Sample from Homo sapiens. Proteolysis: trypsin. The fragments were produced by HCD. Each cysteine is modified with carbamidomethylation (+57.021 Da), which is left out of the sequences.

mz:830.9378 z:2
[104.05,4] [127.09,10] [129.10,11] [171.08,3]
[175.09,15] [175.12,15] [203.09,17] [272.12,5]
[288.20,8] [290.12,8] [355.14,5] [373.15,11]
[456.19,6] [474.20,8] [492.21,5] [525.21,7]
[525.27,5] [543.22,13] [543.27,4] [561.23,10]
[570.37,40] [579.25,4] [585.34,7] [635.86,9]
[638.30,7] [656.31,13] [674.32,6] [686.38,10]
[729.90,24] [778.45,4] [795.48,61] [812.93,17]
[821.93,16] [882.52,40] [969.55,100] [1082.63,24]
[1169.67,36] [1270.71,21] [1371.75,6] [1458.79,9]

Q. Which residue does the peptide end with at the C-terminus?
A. Residue: arginine (R).

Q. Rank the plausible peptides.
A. AMSTTSISSPQPGKLR
Conf.: 99%
Other contenders: -

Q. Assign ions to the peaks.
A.
ion	m/z
Imm-M	104.05
a2	175.09
y1	175.12
b2	203.09
int. SSP	272.12
y2	288.20
b3	290.12
b4-H2O	373.15
b5-H2O	474.20
b5	492.21
b6-H2O	561.23
y5	570.37
b6	579.25
y11^2	585.34
y12^2	635.86
b7-H2O	674.32
y13^2	686.38
y14^2	729.90
y7-NH3	778.45
y7	795.48
precursor-H2O^2	821.93
y8	882.52
y9	969.55
y10	1082.63
y11	1169.67
y12	1270.71
y13	1371.75
y14	1458.79

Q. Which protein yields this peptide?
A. Drebrin-like protein (DBNL, Q9UJU6), residues 267 to 282.

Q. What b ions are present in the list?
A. b2, b3, b5 and b6.

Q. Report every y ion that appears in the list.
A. y1, y2, y5, y7, y8, y9, y10, y11, y12, y13 and y14.